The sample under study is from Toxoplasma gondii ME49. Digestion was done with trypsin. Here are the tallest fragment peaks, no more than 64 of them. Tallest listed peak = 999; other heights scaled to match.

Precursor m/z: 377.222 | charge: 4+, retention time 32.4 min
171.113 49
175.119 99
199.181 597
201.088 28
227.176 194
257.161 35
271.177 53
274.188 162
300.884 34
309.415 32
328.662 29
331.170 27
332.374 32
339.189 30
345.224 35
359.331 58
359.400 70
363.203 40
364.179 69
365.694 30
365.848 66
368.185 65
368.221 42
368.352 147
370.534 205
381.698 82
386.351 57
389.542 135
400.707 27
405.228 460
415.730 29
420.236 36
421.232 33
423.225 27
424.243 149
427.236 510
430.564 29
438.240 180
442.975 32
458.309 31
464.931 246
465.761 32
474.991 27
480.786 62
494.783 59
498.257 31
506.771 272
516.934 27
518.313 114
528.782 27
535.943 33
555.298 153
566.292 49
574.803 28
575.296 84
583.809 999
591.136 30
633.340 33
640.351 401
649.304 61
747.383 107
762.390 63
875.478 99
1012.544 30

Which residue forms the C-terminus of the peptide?
Arginine (R).

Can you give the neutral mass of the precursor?
1504.859 Da, calculated as (m/z − 1.00728) × 4.

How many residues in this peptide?
The peptide has 13 residues.

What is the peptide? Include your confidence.
ILLGPHKNDLMVR - confident

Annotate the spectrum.
171.11 [int LG], 175.12 [y1], 199.18 [a2], 227.18 [b2], 257.16 [y2-NH3], 274.19 [y2], 370.53 [y9+++], 389.54 [y10+++], 405.23 [y3], 420.24 [int GPHK], 427.24 [y11+++], 438.24 [y7++], 464.93 [y12+++], 494.78 [b9++], 498.26 [y8-NH3++], 506.77 [y8++], 518.31 [y4], 555.30 [y9++], 574.80 [y10-H2O++], 575.30 [y10-NH3++], 583.81 [y10++], 633.34 [y5], 640.35 [y11++], 747.38 [y6], 875.48 [y7], 1012.54 [y8]